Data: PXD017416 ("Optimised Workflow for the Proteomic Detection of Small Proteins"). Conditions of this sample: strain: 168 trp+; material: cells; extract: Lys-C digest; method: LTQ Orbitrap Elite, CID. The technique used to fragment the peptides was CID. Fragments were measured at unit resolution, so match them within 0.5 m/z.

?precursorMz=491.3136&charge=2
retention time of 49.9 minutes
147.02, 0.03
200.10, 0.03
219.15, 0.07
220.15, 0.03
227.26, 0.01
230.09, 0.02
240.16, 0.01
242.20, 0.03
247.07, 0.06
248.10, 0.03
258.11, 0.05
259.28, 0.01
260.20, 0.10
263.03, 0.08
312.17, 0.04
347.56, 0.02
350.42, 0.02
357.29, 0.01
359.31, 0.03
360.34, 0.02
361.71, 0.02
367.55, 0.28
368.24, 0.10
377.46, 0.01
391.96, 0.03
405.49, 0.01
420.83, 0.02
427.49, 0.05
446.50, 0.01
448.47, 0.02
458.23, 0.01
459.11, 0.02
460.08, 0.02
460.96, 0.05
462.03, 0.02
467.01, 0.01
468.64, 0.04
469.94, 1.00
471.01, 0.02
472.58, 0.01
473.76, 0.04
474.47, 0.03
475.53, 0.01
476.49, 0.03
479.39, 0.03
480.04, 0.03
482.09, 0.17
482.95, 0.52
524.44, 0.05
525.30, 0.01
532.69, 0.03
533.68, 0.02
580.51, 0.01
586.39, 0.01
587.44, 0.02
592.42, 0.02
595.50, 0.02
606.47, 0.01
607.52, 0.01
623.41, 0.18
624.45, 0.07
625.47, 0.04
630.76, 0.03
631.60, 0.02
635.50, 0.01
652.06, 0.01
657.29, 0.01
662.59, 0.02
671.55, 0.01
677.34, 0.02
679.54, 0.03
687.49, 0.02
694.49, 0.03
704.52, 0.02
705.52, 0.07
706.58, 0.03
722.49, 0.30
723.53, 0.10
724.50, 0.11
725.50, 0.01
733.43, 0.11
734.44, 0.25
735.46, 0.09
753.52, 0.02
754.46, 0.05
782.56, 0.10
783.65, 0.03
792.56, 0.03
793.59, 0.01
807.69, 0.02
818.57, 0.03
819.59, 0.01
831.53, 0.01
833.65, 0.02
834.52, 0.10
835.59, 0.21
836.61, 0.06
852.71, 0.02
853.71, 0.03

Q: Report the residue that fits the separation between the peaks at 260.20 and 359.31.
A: Gap: 99.11 | Match: valine (V) | Residue mass: 99.07

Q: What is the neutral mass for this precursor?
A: By the relation M = (m/z − 1.00728) × 2, M is 980.613 Da.

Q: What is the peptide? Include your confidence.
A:
1. (carb)-RPVQVVLK: 85%

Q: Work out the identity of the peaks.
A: 200.10 b1, 242.20 y2-H2O, 260.20 y2, 359.31 y3, 368.24 a3, 524.44 b4, 525.30 b4 13C, 623.41 b5, 624.45 b5 13C, 694.49 a6, 704.52 b6-H2O, 705.52 b6-NH3, 706.58 b6-NH3 13C, 722.49 b6, 723.53 b6 13C, 782.56 y7, 783.65 y7 13C, 818.57 b7-NH3, 819.59 b7-NH3 13C, 835.59 b7, 836.61 b7 13C

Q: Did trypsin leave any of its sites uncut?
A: None were missed.

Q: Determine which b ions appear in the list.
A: b1, b4, b5, b6 and b7.